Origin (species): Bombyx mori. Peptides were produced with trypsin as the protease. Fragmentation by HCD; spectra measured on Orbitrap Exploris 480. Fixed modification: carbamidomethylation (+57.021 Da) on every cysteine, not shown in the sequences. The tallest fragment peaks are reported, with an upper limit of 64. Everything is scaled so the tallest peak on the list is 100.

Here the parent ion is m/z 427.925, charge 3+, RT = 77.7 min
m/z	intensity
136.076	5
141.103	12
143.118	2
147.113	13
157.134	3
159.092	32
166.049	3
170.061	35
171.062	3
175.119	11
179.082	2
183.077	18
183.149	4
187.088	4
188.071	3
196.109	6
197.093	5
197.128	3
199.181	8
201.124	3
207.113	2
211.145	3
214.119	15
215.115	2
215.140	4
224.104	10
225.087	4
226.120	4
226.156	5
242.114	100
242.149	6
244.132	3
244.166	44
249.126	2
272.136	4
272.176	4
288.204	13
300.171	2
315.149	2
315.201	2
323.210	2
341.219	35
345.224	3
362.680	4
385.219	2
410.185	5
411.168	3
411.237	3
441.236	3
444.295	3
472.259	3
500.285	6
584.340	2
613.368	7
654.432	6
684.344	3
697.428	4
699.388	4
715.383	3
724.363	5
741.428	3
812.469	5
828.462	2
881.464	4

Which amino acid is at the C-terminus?
Lysine [K].

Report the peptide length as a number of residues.
11 residues.

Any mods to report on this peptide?
The answer is no.

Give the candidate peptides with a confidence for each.
1) ILDKLNLMPPK (prob. 0.99)

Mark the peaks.
147.113 = y1, 244.166 = y2, 341.219 = y3, 472.259 = y4, 699.388 = y6, 812.469 = y7, 697.428 = b6, 226.156 = y2-H2O, 323.210 = y3-H2O, 199.181 = a2

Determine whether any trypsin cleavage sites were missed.
Missed sites: 1, after K4.

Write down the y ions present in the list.
y1, y2, y3, y4, y6 and y7.

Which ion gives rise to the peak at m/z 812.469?
At m/z 812.469: y7, corresponding to the last 7 residues (LNLMPPK), charge 1+.